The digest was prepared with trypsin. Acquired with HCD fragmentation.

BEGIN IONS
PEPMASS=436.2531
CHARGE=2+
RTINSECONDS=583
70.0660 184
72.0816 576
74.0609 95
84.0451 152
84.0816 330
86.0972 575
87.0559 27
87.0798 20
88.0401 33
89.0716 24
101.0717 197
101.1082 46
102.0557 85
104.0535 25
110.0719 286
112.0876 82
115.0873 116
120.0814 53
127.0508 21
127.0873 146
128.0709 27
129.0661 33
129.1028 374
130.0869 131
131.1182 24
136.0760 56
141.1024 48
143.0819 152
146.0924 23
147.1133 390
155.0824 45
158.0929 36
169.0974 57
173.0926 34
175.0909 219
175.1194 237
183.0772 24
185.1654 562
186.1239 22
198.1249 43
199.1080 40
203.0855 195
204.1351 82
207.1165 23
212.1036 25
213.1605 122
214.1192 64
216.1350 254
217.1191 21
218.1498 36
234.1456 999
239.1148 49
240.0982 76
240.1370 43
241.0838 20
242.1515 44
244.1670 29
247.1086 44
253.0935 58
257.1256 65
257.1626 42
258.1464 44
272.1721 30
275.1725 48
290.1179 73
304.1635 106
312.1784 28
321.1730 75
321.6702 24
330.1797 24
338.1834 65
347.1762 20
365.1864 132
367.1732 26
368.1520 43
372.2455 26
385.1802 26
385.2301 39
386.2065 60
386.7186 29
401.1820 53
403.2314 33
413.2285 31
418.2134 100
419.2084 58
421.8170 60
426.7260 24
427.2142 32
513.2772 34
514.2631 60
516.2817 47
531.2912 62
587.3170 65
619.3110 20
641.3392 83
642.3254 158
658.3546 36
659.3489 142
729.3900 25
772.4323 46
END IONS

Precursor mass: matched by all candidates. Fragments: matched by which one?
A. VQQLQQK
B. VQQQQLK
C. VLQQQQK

Candidate C, VLQQQQK. Matching b and y ions: 5 for A, 3 for B and 9 for C.

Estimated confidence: near certain, 99%
Annotated peaks: 147.1133 y1 | 275.1725 y2 | 403.2314 y3 | 531.2912 y4 | 659.3489 y5 | 330.1797 y5²⁺ | 772.4323 y6 | 386.7186 y6²⁺ | 213.1605 b2 | 129.1028 y1-H2O | 130.0869 y1-NH3 | 257.1626 y2-H2O | 258.1464 y2-NH3 | 386.2065 y3-NH3 | 513.2772 y4-H2O | 514.2631 y4-NH3 | 642.3254 y5-NH3 | 185.1654 a2 | 72.0816 Imm-V | 84.0451 Imm-Q-NH3 | 84.0816 Imm-K-NH3 | 86.0972 Imm-L/I | 101.0717 Imm-Q | 101.1082 Imm-K